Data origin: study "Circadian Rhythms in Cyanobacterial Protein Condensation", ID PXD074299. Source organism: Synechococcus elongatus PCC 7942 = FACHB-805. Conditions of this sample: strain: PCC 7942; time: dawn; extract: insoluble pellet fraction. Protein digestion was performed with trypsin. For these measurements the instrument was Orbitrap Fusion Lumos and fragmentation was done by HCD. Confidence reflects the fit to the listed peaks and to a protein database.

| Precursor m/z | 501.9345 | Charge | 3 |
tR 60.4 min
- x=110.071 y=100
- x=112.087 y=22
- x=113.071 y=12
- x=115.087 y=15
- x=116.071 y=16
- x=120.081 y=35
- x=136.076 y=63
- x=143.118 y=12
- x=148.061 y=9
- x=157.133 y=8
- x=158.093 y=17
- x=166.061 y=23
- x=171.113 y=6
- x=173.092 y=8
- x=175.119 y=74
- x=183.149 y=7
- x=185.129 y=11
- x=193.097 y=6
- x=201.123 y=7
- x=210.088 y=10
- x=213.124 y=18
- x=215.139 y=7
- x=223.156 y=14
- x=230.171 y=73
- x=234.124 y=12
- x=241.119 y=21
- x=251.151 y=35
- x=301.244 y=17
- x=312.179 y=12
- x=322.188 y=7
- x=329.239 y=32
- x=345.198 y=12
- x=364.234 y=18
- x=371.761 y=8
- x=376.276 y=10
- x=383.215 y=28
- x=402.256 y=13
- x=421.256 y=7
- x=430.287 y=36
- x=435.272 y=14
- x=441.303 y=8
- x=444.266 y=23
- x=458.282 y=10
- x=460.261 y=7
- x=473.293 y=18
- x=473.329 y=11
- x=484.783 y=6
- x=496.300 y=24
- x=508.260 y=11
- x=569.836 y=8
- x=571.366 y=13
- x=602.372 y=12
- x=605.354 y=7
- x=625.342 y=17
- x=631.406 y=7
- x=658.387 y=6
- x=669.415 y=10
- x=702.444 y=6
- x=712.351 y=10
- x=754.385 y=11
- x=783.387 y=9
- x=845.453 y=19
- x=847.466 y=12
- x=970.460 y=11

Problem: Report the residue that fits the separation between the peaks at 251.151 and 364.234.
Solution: With a residue mass of 113.084, leucine or isoleucine (L/I) matches the gap of 113.083.

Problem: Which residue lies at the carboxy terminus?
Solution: Arginine, R.

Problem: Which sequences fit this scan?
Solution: IHLAVSEEELAHR
Posterior probability: 99%

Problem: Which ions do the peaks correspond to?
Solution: 110.07 is imm. H | 175.12 is y1 | 251.15 is b2 | 383.22 is y3 | 496.30 is y4 | 112.09 is imm. R-NH3 | 364.23 is b3 | 625.34 is y5 | 158.09 is y1-NH3 | 223.16 is a2 | 435.27 is b4 | 312.18 is y2 | 754.39 is y6 | 970.46 is y8 | 421.26 is internal HLAV | 322.19 is internal HLA

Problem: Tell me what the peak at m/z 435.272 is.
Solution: m/z 435.272 is assigned as b4, that is, the first 4 residues (IHLA), charge 1+.

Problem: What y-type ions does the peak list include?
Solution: y1, y2, y3, y4, y5, y6 and y8.

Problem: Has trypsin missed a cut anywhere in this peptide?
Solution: No site was missed.

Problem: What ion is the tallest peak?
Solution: The peak at m/z 110.071 is imm. H: the immonium ion of histidine.